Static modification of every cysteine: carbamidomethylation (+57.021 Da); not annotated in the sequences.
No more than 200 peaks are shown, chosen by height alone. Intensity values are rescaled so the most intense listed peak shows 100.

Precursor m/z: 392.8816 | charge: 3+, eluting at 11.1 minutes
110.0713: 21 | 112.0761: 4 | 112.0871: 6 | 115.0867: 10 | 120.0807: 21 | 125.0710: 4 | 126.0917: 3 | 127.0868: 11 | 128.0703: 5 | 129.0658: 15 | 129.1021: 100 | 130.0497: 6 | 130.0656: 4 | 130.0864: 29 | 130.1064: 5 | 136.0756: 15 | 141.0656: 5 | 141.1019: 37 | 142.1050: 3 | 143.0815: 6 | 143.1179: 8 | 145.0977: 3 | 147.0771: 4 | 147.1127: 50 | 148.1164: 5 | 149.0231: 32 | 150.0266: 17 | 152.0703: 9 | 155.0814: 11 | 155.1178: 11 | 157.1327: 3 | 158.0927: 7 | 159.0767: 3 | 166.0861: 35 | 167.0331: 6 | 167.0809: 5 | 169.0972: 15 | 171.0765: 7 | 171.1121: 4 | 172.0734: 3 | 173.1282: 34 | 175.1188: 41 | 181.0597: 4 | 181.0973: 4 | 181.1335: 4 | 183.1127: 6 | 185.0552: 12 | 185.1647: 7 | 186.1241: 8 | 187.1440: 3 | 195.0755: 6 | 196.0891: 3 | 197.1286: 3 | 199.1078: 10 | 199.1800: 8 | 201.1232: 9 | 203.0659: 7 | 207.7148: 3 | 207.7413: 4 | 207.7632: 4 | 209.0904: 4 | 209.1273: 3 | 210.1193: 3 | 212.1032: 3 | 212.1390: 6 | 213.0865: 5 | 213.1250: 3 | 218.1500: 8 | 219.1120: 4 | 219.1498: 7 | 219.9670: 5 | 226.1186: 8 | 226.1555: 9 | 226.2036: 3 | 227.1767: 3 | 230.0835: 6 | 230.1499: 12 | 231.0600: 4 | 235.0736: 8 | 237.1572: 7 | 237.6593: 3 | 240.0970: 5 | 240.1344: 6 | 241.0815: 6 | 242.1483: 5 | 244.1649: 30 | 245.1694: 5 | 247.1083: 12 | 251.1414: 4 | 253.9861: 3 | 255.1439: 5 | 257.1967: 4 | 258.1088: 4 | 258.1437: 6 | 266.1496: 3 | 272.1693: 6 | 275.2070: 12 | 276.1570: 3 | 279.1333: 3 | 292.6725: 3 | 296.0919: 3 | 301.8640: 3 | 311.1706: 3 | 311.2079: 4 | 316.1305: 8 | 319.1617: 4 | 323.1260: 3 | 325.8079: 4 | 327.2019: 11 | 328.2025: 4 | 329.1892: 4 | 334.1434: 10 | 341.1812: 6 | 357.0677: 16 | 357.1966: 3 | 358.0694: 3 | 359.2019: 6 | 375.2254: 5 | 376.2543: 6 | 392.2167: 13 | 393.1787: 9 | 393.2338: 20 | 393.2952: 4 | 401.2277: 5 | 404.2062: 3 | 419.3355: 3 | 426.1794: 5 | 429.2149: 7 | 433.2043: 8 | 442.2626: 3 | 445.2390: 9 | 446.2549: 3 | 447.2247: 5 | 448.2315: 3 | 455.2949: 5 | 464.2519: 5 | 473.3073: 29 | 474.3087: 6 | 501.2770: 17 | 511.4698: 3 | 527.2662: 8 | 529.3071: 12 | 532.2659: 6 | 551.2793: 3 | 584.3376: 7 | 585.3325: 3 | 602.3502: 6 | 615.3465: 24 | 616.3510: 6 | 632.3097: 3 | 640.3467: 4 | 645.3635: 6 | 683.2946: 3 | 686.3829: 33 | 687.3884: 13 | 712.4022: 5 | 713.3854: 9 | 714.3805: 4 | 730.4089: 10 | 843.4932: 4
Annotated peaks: 147.1127 is y1 +K, 275.2070 is y2 +K, 376.2543 is y3 +T, 473.3073 is y4 +P, 237.1572 is y4^2, 602.3502 is y5 +E, 730.4089 is y6 +Q, 843.4932 is y7 +L, 247.1083 is b2 +VM(+15.99), 334.1434 is b3 +S, 447.2247 is b4 +L, 129.1021 is y1-H2O, 130.0864 is y1-NH3, 257.1967 is y2-H2O, 455.2949 is y4-H2O, 584.3376 is y5-H2O, 292.6725 is y5-H2O^2, 712.4022 is y6-H2O, 713.3854 is y6-NH3, 357.1966 is y6-NH3^2, 183.1127 is b2-CH4SO, 316.1305 is b3-H2O, 429.2149 is b4-H2O, 148.1164 is y1 13C, 237.6593 is y4^2 13C, 448.2315 is b4 13C, 474.3087 is y4 13C
Sequence: VM(+15.99)SLQEPTKK
Estimated confidence: 99%
Modified residues: oxidation on M2
Mass error: +0.8 ppm
Intensity explained: 25%
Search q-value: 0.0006
Residues whose order the peaks leave open: V1-M2

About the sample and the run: Protease: trypsin. Fragmentation by HCD; spectra measured on Q Exactive.